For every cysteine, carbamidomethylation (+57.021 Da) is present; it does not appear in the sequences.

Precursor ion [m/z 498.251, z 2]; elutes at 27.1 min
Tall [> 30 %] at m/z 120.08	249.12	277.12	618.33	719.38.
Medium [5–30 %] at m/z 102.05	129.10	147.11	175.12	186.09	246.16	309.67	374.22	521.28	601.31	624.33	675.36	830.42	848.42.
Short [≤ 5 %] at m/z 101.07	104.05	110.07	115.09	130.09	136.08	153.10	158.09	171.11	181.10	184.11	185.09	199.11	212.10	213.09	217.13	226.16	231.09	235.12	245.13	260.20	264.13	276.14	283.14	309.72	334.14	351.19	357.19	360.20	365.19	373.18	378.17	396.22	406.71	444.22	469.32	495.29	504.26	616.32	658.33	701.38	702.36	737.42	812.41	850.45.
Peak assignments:
immonium Q 101.07
immonium E 102.05
immonium F 120.08
y1-NH3 158.09
internal TP-CO 171.11
y1 175.12
internal TP-H2O 181.10
internal TP 199.11
internal ET-H2O 213.09
internal PF-CO 217.13
internal ET 231.09
internal PF 245.13
y2 246.16
a2 249.12
internal FQ 276.14
b2 277.12
y5++ 309.67
y6-H2O++ 351.19
y3-NH3 357.19
y6++ 360.20
internal PFQ 373.18
y3 374.22
b3 378.17
internal PFQA 444.22
y4-NH3 504.26
y4 521.28
y5-NH3 601.31
y5 618.33
y6-H2O 701.38
y6 719.38
y7-H2O 830.42
y7 848.42
Best match: FETPFQAR
Est. probability: 99%
Formula: C46H66N12O13 | Calculated mass: 994.4872 Da | Intensity explained: 82% | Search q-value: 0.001 | Precursor neutral mass: 994.487 Da | Residues the ladder does not order: none

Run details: The protease here was trypsin. Acquisition instrument: Orbitrap Exploris 480.